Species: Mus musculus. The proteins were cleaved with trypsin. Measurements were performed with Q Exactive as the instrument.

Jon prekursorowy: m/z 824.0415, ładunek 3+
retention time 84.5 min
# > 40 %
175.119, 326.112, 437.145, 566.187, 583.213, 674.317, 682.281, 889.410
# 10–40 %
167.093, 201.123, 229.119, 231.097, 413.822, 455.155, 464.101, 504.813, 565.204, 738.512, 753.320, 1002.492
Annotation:
- 566.187: y4-17
- 175.119: y1
- 583.213: y4
- 437.145: y3-18
- 682.281: y5
- 889.410: b8
- 326.112: y2
- 674.317: b6
- 565.204: y4-18
- 1002.492: b9
- 753.320: y6
- 455.155: y3
- 201.123: internal LS
- 229.119: internal DL
- 231.097: internal TE
Sequence: KMDADLSQLQTEVEEAVQEC[+47.9847]R (low, 40%)
Measured neutral mass: 2469.103 Da